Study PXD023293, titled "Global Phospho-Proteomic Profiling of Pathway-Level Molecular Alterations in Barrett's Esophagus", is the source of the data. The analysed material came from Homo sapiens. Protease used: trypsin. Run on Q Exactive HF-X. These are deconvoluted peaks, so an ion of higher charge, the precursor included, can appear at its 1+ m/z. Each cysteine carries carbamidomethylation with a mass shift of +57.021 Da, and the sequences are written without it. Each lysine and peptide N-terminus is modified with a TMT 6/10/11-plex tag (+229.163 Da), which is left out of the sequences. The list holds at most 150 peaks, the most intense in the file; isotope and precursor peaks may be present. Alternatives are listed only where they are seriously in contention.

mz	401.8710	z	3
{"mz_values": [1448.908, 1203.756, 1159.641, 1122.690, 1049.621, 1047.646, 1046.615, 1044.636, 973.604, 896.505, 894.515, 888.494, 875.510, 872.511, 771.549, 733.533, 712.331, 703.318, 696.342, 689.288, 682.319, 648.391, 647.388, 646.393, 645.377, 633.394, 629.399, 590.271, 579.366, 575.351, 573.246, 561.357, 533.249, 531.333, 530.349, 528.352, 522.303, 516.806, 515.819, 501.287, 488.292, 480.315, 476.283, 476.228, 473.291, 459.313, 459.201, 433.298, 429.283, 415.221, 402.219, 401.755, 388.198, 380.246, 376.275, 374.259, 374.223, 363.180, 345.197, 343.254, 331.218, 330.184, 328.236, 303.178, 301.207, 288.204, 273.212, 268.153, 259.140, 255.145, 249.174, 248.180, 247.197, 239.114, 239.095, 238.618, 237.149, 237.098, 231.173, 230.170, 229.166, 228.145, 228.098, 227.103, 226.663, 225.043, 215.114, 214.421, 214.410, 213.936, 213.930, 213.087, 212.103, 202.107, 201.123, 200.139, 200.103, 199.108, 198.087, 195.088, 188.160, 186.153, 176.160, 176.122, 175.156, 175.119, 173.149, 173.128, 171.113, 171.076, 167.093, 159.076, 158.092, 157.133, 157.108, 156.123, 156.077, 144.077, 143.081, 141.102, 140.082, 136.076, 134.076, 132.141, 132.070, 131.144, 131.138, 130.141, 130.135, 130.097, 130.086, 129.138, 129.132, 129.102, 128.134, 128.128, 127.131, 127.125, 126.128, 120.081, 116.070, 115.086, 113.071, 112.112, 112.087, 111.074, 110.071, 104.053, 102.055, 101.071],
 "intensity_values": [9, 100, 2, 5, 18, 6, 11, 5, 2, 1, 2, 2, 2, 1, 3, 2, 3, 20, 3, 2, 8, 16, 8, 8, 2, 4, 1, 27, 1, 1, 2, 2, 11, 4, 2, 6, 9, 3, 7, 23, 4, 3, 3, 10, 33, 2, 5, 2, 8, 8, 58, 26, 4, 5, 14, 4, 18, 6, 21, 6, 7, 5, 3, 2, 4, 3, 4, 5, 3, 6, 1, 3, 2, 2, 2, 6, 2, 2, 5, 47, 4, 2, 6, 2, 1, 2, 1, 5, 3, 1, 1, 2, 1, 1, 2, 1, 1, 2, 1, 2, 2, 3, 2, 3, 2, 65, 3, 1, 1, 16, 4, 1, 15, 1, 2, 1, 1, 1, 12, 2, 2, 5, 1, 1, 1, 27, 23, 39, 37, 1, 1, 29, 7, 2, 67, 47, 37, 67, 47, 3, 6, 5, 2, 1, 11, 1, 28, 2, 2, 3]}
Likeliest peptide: DGVP[+15.9949]GGP[+15.9949]GMR, fairly high
Modifications: oxidation on P4 and oxidation on P7 | Molecular formula: C46[13C]4H83N14[15N]O17S | Mass error: -0.4 ppm | Species: Homo sapiens | Measured neutral mass: 1202.591 Da
Fragment ions: reporter ion at 128.134, reporter ion at 127.125, y1 at 175.119, tag ion at 230.170, reporter ion at 126.128, reporter ion at 128.128, reporter ion at 130.141, reporter ion at 130.135, reporter ion at 127.131, a3 at 473.291, reporter ion at 129.138, reporter ion at 131.144, y6 at 590.271, b3 at 501.287, reporter ion at 131.138, b1 at 345.197, y7 at 703.318, a2 at 374.223, y1-NH3 at 158.092, imm. R-NH3 at 112.087, y5 at 533.249, y4 at 476.228, reporter ion at 129.132, P[+15.9949]GG internal at 228.098, y4^2 at 238.618, y3 at 363.180, y4-NH3 at 459.201, tag ion+i at 231.173, y1+i at 176.122, y1-H2O at 157.108, y6-NH3 at 573.246, imm. M at 104.053, reporter ion+i at 132.141